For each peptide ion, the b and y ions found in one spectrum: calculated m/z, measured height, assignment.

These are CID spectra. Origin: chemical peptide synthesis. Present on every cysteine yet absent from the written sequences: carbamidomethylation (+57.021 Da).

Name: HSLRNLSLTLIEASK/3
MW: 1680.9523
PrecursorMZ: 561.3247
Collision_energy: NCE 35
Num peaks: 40
225.098 6 b2
234.145 8 y2
247.645 2 b4^2+
274.158 1 y5^2+
304.667 4 b5^2+
305.182 20 y3
330.700 2 y6^2+
338.182 3 b3
361.209 9 b6^2+
381.224 5 y7^2+
404.725 16 b7^2+
434.225 12 y4
461.267 27 b8^2+
481.282 5 y9^2+
494.283 12 b4
511.791 34 b9^2+
537.824 7 y10^2+
547.309 45 y5
568.333 24 b10^2+
594.845 2 y11^2+
608.326 4 b5
624.875 14 b11^2+
660.393 24 y6
672.896 5 y12^2+
689.396 34 b12^2+
721.410 7 b6
724.915 10 b13^2+
729.438 41 y13^2+
761.440 36 y7
768.431 19 b14^2+
772.954 100 y14^2+
808.442 5 b7
874.524 12 y8
921.526 7 b8
961.556 7 y9
1022.574 2 b9
1074.641 1 y10
1135.658 3 b10
1188.683 1 y11
1248.742 1 b11

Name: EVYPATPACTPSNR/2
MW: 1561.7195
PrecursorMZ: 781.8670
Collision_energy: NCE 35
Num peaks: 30
229.118 1 b2
289.162 1 y2
376.194 1 y3
392.182 4 b3
403.185 1 y7^2+
451.711 2 y8^2+
473.247 9 y4
489.234 1 b4
502.235 2 y9^2+
537.753 1 y10^2+
560.271 3 b5
574.294 6 y5
586.280 100 y11^2+
661.319 19 b6
667.812 50 y12^2+
717.346 1 y13^2+
734.325 3 y6
758.372 1 b7
805.362 1 y7
829.409 1 b8
902.415 72 y8
989.440 2 b9
1003.463 13 y9
1074.500 2 y10
1090.487 5 b10
1171.552 36 y11
1187.540 1 b11
1274.572 1 b12
1334.616 1 y12
1388.615 1 b13

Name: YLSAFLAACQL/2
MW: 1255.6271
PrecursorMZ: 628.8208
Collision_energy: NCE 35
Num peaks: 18
260.160 9 y2
277.155 2 b2
364.187 4 b3
420.191 37 y3
435.224 2 b4
491.228 69 y4
562.265 100 y5
582.292 24 b5
675.349 32 y6
695.376 65 b6
766.413 68 b7
822.418 9 y7
837.451 31 b8
893.455 5 y8
980.487 2 y9
997.481 10 b9
1093.571 1 y10
1125.540 9 b10

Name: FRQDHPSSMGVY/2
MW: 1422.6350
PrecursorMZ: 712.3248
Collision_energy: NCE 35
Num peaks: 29
281.150 1 y2
304.177 1 b2
338.171 1 y3
391.191 1 b6^2+
432.235 1 b3
434.707 3 b7^2+
439.197 1 y8^2+
469.212 11 y4
478.223 6 b8^2+
496.711 1 y9^2+
543.743 7 b9^2+
547.262 15 b4
556.244 1 y5
572.254 85 b10^2+
621.788 100 b11^2+
638.791 1 y11^2+
643.276 1 y6
684.321 62 b5
740.328 24 y7
781.374 2 b6
868.406 2 b7
877.387 5 y8
955.438 1 b8
992.414 1 y9
1086.479 2 b9
1120.473 1 y10
1143.500 2 b10
1242.568 1 b11
1276.574 1 y11

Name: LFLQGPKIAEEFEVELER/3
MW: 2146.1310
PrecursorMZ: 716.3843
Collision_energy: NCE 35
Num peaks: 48
209.126 1 y3^2+
261.160 16 b2
273.648 1 y4^2+
304.162 19 y2
323.182 3 y5^2+
374.244 11 b3
387.703 3 y6^2+
417.246 36 y3
449.281 1 b8^2+
461.237 18 y7^2+
502.302 12 b4
525.759 7 y8^2+
546.288 87 y4
549.321 11 b10^2+
559.324 7 b5
590.280 5 y9^2+
613.843 49 b11^2+
625.799 6 y10^2+
645.357 100 y5
656.377 2 b6
682.341 5 y11^2+
687.377 32 b12^2+
746.388 1 y12^2+
751.898 89 b13^2+
774.399 72 y6
784.472 7 b7
794.914 9 y13^2+
801.432 56 b14^2+
823.425 44 y14^2+
865.954 52 b15^2+
887.455 28 y15^2+
897.556 9 b8
921.468 39 y7
922.496 44 b16^2+
943.997 76 y16^2+
968.593 11 b9
987.017 28 b17^2+
1050.510 14 y8
1097.635 14 b10
1179.553 4 y9
1226.678 18 b11
1363.674 1 y11
1373.746 4 b12
1491.769 1 y12
1502.789 1 b13
1588.822 1 y13
1601.857 1 b14
1645.843 1 y14

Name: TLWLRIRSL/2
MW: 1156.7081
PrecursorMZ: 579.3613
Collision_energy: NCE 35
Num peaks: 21
215.139 19 b2
219.134 8 y2
322.714 3 y5^2+
335.705 1 b5^2+
375.235 17 y3
379.256 4 y6^2+
401.218 18 b3
470.298 99 b7^2+
472.295 29 y7^2+
488.319 38 y4
513.814 100 b8^2+
514.302 52 b4
528.837 10 y8^2+
644.420 5 y5
670.404 21 b5
757.504 7 y6
783.488 10 b6
939.589 1 b7
943.584 6 y7
1026.621 3 b8
1056.668 1 y8

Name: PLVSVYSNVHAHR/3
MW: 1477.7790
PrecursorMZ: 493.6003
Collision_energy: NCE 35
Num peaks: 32
175.119 4 y1
192.111 1 y3^2+
211.144 23 b2
260.641 4 y4^2+
310.175 11 y5^2+
310.213 11 b3
312.178 4 y2
367.196 3 y6^2+
383.215 7 y3
397.245 3 b4
410.712 8 y7^2+
496.313 1 b5
520.274 9 y4
541.778 10 y9^2+
548.793 2 b10^2+
584.311 2 b11^2+
585.294 53 y10^2+
619.342 9 y5
634.828 100 y11^2+
652.841 3 b12^2+
659.376 2 b6
691.370 33 y12^2+
733.385 1 y6
746.408 1 b7
820.417 1 y7
860.451 1 b8
959.520 1 b9
983.481 1 y8
1082.549 1 y9
1096.579 1 b10
1167.616 1 b11
1169.581 1 y10